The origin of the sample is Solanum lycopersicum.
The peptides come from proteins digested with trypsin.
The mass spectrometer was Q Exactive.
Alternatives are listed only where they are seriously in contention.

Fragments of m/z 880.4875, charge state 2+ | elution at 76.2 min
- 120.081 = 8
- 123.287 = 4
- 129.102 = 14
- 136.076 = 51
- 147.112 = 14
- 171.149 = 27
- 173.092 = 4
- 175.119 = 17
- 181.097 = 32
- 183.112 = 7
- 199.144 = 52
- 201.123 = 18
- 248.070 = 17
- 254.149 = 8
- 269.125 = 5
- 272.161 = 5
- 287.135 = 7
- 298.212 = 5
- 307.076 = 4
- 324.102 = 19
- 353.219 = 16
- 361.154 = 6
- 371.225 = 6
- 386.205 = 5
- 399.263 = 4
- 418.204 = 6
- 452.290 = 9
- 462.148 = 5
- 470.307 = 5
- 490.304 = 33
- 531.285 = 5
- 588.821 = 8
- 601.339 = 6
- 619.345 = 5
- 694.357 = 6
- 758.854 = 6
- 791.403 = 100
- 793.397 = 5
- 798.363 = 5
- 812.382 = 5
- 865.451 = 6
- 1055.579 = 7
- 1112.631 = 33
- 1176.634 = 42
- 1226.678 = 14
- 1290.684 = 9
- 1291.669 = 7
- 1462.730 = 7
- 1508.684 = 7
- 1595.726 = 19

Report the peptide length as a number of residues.
Peptide length = 16 residues.

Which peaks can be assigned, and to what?
147.112 y1 +K, 490.304 y4 +PFV, 619.345 y5 +E, 865.451 y7 +M(+15.99)V, 1176.634 y10 +PTI, 588.821 y10++, 1290.684 y11 +N, 199.144 b2 +VV, 298.212 b3 +V, 399.263 b4 +T, 129.102 y1-H2O, 601.339 y5-H2O, 531.285 y9-H2O++, 1112.631 y10-CH4SO, 1226.678 y11-CH4SO, 452.290 b5-H2O, 171.149 a2, 254.149 internal-VTA-H2O, 269.125 internal-TAN-H2O, 272.161 internal-VTA, 287.135 internal-TAN, 386.205 internal-VTAN, 120.081 immonium F

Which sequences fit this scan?
#1 VVVTANPTIM(+15.99)VEPFVK (99%)